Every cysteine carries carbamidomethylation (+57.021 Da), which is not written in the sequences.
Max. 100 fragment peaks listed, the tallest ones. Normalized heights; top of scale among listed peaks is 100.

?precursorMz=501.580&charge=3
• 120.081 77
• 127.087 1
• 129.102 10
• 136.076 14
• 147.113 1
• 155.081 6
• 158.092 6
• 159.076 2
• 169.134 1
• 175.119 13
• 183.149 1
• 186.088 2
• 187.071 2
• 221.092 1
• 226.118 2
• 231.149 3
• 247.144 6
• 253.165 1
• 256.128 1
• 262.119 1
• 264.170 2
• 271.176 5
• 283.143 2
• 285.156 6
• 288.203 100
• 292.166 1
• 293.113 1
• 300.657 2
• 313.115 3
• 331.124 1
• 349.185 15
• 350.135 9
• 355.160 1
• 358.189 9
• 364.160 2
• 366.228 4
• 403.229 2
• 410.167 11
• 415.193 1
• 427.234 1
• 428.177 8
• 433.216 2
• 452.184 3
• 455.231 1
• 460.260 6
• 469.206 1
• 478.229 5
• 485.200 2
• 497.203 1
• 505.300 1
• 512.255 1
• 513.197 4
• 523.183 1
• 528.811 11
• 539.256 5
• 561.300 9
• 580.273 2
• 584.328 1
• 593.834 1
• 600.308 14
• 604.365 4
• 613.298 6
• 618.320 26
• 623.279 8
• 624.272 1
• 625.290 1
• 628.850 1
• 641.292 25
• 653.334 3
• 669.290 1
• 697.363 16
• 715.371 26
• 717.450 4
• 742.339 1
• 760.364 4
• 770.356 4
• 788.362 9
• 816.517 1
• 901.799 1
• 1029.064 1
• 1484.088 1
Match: KYGEYFPGTGDLR 99%
Modified residues: none
Elemental formula: C69H99N17O21
Calculated monoisotopic mass: 1501.7201 Da
Matched intensity: 79%
Bonds covered: 10 of 12
Neutral mass: 1501.718 Da
Peak labels: 120.081 [immonium F] | 127.087 [internal PG-28] | 136.076 [immonium Y] | 155.081 [internal PG] | 158.092 [y1-17] | 159.076 [internal GT] | 175.119 [y1] | 187.071 [internal GE] | 221.092 [internal YG] | 256.128 [internal PGT] | 264.170 [a2] | 271.176 [y2-17] | 288.203 [y2] | 292.166 [b2] | 293.113 [internal EY] | 300.657 [y6-18^2+] | 331.124 [internal GTGD] | 349.185 [b3] | 350.135 [internal YGE] | 358.189 [y7^2+] | 403.229 [y3] | 428.177 [internal PGTGD] | 478.229 [b4] | 497.203 [internal GEYF] | 513.197 [internal YGEY] | 561.300 [y5] | 600.308 [y6-18] | 613.298 [a5] | 618.320 [y6] | 623.279 [b5-18] | 624.272 [b5-17] | 641.292 [b5] | 697.363 [y7-18] | 715.371 [y7] | 760.364 [a6] | 770.356 [b6-18] | 788.362 [b6]

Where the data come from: Sample species: Homo sapiens. Tandem mass spectra were obtained by HCD.